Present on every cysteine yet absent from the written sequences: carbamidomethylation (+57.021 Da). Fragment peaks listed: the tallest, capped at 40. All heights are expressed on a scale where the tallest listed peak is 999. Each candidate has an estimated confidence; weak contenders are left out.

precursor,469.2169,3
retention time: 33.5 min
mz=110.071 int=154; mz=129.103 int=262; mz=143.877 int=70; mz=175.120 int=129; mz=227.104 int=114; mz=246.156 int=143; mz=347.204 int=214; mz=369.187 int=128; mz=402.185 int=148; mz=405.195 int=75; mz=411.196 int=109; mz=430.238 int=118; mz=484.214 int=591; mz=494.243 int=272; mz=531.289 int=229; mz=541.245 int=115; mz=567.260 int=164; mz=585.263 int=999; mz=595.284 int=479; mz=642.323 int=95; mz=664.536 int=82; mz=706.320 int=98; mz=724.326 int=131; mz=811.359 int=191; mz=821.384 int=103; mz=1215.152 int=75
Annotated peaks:
175.120,y1+ +R
246.156,y2+ +A
347.204,y3+ +T
494.243,y4+ +M[Oxidation]
595.284,y5+ +T
724.326,y6+ +E
821.384,y7+ +P
411.196,y7++
369.187,b3+ +RPD
484.214,b4+ +D
585.263,b5+ +T
811.359,b7+ +PE
430.238,y4-CH4SO+
531.289,y5-CH4SO+
706.320,y6-H2O+
402.185,y7-H2O++
567.260,b5-H2O+
227.104,internal PE
Assignment: RPDDTPETM[Oxidation]TAR
P(correct): 0.99
Modified residues: oxidation on M9 | Elemental formula: C55H92N18O23S | Precursor error: -1.0 ppm | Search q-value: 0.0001 | Measured neutral mass: 1404.629 Da | Order not shown by the fragments: R1-D3

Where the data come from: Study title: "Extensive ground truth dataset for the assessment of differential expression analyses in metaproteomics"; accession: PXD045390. The peptides come from proteins digested with trypsin. Acquisition details: instrument Orbitrap Exploris 480, fragmentation HCD.